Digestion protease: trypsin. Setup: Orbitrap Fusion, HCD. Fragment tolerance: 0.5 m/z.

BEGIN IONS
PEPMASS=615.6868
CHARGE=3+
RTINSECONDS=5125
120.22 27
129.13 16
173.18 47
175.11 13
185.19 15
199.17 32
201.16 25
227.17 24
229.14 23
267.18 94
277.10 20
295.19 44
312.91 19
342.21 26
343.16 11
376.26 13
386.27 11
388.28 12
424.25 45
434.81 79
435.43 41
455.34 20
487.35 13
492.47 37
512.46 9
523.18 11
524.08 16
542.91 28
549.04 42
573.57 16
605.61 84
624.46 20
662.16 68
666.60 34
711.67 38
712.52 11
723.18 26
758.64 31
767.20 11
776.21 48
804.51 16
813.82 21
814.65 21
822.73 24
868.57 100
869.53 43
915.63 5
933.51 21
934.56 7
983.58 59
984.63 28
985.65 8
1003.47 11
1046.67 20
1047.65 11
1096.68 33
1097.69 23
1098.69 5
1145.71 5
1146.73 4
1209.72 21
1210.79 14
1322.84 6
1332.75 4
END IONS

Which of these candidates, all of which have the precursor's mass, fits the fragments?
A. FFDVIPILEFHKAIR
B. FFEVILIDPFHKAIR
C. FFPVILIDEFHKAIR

FFEVILIDPFHKAIR, candidate B.

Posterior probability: 99%
Explained peaks:
- Imm-F, 120.22
- y1, 175.11
- a2, 267.18
- b2-18, 277.10
- b2, 295.19
- y5(2+), 312.91
- y3-17, 342.21
- y6(2+), 386.27
- b3, 424.25
- y7(2+), 434.81
- y4, 487.35
- y8(2+), 492.47
- b4, 523.18
- y9(2+), 549.04
- y10(2+), 605.61
- y5, 624.46
- y11(2+), 662.16
- y12(2+), 711.67
- y13-18(2+), 767.20
- y13(2+), 776.21
- y7, 868.57
- y7+i, 869.53
- y8, 983.58
- y8+i, 984.63
- y9, 1096.68
- y9+i, 1097.69
- y10, 1209.72
- y10+i, 1210.79
- y11, 1322.84